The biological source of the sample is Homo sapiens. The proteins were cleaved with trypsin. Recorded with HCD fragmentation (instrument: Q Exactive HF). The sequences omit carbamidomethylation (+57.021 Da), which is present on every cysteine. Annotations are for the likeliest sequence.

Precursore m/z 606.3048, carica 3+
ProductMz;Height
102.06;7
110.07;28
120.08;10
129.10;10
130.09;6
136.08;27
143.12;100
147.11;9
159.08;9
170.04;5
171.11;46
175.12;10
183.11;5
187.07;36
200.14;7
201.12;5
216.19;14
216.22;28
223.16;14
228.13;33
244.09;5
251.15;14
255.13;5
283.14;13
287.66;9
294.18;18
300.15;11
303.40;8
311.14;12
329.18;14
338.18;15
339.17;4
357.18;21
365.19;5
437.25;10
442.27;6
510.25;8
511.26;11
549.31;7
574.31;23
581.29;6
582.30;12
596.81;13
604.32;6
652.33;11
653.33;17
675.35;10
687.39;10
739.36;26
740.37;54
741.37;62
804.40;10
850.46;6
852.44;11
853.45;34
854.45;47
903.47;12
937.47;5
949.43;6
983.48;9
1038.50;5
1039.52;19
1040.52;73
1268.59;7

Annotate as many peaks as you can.
175.12	y1
338.18	y2
437.25	y3
574.31	y4
287.66	y4++
687.39	y5
850.46	y6
1268.59	y10
251.15	b2
365.19	b3
549.31	b5
740.37	b13++
949.43	b9-H2O
223.16	a2
102.06	E immonium
110.07	H immonium
136.08	Y immonium

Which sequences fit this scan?
HLNLAEN[Deamidated]SSYIHVYR (probable)